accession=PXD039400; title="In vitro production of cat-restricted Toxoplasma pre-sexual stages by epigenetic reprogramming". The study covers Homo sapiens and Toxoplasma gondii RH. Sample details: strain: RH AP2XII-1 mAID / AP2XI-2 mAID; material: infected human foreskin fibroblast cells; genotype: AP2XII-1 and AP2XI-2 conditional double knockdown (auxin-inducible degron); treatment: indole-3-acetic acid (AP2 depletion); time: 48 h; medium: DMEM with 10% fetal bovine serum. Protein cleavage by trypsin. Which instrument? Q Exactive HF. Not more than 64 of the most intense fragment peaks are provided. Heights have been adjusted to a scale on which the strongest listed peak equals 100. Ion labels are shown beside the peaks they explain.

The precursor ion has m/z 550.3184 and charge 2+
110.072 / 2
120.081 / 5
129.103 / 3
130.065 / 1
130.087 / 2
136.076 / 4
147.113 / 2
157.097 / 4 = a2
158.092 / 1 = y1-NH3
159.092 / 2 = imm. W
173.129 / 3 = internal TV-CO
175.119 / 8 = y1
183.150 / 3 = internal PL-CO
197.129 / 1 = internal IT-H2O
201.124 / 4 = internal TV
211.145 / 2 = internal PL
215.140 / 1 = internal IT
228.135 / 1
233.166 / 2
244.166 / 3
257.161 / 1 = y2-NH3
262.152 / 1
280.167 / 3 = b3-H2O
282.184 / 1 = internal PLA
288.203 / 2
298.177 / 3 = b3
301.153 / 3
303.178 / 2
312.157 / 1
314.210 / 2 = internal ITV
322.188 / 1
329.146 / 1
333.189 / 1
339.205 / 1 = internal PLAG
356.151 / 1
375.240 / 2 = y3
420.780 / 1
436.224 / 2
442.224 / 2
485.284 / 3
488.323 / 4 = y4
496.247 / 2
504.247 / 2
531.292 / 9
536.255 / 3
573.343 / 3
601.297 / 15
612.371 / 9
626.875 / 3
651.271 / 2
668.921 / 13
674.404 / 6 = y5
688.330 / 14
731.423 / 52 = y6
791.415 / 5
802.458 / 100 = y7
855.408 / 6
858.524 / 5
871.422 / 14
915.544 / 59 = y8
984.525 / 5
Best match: SPLAGWITVR, almost certain, 99%
Mods: none; Precursor error: +3.3 ppm; Intensity explained: 62%; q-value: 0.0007; Neutral mass: 1098.622 Da